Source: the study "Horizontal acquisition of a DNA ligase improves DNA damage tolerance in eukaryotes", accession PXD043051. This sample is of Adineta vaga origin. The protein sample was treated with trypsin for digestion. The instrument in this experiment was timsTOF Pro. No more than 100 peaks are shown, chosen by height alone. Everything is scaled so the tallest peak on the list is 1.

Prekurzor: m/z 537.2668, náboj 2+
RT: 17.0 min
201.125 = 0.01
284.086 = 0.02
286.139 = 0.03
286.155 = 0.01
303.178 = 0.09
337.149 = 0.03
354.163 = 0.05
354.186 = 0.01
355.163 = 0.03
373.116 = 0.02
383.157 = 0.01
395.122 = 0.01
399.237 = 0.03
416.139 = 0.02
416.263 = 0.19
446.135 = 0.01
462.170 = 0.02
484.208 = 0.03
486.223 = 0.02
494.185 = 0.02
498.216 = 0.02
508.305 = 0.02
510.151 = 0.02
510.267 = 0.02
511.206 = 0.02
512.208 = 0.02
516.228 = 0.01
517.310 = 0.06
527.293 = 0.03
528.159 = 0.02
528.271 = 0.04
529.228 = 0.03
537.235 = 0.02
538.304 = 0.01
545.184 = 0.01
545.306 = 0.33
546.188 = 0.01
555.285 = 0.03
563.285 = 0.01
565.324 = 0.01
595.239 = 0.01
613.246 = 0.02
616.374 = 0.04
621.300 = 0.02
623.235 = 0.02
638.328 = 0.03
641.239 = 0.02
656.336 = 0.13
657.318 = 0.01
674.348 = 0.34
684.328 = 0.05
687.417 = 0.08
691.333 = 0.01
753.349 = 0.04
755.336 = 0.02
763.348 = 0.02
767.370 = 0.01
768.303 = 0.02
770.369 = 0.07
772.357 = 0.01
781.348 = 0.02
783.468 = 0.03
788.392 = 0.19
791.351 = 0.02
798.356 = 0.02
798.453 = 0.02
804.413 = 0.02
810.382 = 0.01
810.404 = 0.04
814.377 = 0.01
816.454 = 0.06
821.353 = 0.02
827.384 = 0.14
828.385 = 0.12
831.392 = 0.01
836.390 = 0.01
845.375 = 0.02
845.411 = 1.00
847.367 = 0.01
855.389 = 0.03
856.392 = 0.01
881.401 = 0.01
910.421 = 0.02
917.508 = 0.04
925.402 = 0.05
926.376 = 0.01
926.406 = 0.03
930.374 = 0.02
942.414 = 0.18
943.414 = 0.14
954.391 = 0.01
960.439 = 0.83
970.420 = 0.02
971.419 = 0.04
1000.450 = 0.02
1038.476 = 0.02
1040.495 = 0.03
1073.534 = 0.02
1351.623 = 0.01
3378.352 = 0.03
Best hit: LDGNEELQR - 99%
Monoisotopic mass: 1072.5149 Da | Precursor error: +3.9 ppm | Share of listed intensity explained: 59% | Backbone bonds with an ion: 7 of 8 | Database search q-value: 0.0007 | Observed mass: 1072.519 Da | Order taken from the database: Q8-R9
Fragment matches:
- 201.125: a2
- 286.139: b3
- 286.155: y2-NH3
- 303.178: y2
- 383.157: b4-NH3
- 399.237: y3-NH3
- 416.139: int. DGNE
- 416.263: y3
- 486.223: int. NEEL
- 527.293: y4-H2O
- 529.228: b5
- 545.306: y4
- 641.239: b6-NH3
- 656.336: y5-H2O
- 657.318: y5-NH3
- 674.348: y5
- 753.349: b7-H2O
- 788.392: y6
- 845.411: y7
- 881.401: b8-H2O
- 960.439: y8